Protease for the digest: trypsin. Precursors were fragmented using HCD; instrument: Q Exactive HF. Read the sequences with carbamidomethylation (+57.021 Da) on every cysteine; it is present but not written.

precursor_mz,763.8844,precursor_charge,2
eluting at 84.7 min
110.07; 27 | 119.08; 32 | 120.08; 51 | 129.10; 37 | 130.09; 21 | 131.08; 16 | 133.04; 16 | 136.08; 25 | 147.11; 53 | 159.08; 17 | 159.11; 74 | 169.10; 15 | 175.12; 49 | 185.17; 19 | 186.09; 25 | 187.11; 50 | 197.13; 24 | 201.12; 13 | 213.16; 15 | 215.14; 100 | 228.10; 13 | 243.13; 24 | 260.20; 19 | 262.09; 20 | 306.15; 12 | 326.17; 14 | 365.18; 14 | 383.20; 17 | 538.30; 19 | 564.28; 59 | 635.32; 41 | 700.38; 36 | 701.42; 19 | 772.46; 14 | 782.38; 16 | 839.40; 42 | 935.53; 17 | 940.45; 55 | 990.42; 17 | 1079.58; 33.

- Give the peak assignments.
  y1 = 147.11, y2 = 260.20, y6 = 701.42, y7 = 772.46, y8 = 935.53, y10 = 1079.58, b2 = 187.11, y1-H2O = 129.10, y1-NH3 = 130.09, b2-H2O = 169.10, a2 = 159.11, internal-YAA = 306.15, immonium C(cam) = 133.04, immonium Y = 136.08

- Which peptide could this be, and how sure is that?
  SVTCGSYAAQEIIK 0.99

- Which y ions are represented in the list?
  y1, y2, y6, y7, y8 and y10.

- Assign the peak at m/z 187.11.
  m/z 187.11 is labelled b2, which refers to the first 2 residues (SV), charge 1+.

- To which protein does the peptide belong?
  Adenosine kinase (adk-1, Q93934, Caenorhabditis elegans), residues 316 to 329.